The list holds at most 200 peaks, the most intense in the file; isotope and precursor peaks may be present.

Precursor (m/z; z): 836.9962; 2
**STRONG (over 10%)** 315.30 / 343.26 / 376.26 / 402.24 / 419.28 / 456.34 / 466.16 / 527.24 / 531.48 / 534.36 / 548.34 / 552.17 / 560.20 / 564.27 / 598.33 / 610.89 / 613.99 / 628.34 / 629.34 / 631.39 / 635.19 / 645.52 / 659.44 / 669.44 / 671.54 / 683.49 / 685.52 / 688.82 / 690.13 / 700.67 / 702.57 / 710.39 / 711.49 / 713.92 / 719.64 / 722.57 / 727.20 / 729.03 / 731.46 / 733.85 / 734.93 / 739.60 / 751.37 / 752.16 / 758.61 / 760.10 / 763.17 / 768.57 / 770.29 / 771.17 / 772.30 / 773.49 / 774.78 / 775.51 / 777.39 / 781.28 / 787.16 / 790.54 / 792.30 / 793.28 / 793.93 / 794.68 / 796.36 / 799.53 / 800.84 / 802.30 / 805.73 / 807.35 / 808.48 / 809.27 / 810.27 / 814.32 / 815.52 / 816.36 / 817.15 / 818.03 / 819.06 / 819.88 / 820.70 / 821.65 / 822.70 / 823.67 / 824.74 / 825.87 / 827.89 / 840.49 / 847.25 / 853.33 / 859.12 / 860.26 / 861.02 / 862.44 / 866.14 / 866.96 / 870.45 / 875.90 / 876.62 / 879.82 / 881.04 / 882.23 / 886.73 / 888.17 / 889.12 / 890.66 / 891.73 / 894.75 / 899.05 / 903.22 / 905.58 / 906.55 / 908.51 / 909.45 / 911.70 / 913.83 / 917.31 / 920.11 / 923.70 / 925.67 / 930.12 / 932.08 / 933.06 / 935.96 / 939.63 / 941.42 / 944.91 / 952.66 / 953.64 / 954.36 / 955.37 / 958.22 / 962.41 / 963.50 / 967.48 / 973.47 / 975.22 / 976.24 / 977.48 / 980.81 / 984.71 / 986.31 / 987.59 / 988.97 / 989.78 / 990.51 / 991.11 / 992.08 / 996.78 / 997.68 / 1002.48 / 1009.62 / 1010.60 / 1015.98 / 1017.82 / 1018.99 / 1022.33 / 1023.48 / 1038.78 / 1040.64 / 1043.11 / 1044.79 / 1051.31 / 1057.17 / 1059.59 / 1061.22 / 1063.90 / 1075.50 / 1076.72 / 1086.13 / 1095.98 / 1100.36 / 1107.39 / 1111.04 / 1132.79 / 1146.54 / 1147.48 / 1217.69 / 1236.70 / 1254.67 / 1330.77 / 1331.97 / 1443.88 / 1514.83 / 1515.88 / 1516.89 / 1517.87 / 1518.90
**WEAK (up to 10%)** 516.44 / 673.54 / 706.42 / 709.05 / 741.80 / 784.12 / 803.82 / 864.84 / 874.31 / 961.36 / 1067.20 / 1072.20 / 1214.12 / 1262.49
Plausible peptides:
  [TMT6plex]-ILAALEVVSEPFR: firm
Formula: C75[13C]4H130N17[15N]O21 | Precursor mass error: +1.0 ppm | Share of listed intensity explained: 25% | Bonds covered: 10 of 12 | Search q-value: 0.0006 | Protein match: 26S proteasome non-ATPase regulatory subunit 2 (Psmd2, Q8VDM4) | Order not shown by the fragments: P11-R13
Ion assignments: a1 at 315.30, b1 at 343.26, y3-NH3 at 402.24, y3 at 419.28, b2 at 456.34, b3 at 527.24, y4 at 548.34, b4 at 598.33, a5 at 683.49, b5 at 711.49, p-H2O²⁺ at 827.89, b6 at 840.49, b7 at 939.63, y8 at 962.41, y8 isotope at 963.50, b8 at 1038.78, y9 at 1075.50, y10 at 1146.54, y10 isotope at 1147.48, y11 at 1217.69, b10-H2O at 1236.70, b10 at 1254.67, y12 at 1330.77, y12 isotope at 1331.97

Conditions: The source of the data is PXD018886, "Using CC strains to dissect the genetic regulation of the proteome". The analysed material came from Mus musculus. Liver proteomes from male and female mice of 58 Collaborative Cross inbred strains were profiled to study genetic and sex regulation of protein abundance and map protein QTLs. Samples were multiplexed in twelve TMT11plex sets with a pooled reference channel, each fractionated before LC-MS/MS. Conditions of this sample: material: liver; strain: Collaborative Cross inbred strains (mixed); mixed: 10 Collaborative Cross mice of both sexes plus pooled reference channel. The peptides result from digestion with trypsin. Recorded with CID fragmentation (instrument: Orbitrap Fusion Lumos). Low-resolution MS/MS; allow 0.5 m/z on fragment masses.